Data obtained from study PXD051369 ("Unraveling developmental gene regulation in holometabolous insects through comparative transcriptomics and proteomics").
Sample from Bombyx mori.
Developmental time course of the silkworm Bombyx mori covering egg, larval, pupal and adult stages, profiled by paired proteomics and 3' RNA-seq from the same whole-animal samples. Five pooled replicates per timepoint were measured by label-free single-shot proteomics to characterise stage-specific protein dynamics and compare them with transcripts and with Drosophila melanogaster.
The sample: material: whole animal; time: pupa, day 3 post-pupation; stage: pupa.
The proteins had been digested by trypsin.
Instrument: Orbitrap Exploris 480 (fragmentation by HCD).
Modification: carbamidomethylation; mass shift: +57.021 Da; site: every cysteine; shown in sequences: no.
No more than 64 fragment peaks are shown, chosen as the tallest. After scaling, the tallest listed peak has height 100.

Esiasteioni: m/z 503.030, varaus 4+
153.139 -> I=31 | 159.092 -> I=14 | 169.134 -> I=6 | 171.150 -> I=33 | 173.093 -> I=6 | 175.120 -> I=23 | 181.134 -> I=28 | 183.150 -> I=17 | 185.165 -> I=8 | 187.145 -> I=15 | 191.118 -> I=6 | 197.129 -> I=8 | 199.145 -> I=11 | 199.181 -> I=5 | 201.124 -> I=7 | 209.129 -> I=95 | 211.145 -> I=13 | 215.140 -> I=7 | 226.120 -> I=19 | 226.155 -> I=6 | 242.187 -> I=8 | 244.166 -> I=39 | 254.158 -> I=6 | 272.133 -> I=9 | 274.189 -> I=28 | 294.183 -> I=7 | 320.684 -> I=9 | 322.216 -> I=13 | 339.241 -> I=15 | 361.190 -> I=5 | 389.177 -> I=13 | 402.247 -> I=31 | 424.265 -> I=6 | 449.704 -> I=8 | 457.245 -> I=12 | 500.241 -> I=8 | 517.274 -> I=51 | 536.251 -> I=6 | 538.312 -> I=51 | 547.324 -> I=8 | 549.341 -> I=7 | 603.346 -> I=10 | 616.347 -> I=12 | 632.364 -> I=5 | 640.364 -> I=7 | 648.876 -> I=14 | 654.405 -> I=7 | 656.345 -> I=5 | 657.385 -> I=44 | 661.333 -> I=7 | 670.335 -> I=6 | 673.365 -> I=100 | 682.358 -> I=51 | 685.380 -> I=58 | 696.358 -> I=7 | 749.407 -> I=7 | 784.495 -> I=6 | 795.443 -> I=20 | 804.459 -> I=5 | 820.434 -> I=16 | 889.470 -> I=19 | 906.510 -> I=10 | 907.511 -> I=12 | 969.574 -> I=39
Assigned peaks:
- 244.166: y2
- 784.495: y7
- 215.140: b2
- 226.155: y2-H2O
- 339.241: y3-H2O
- 889.470: y17-NH3++
- 197.129: b2-H2O
- 187.145: a2
Putative IDs:
- LTAFGGHGYAHIINTVLPK (confidence 60%)
Apparently also in the isolation window: RPIGNFFGVDLNR/3 at m/z 502.27, with y1 175.120, y3 402.247, b4 424.265, y4 517.274, b5 538.312, y6 673.365, b6 685.380, y7 820.434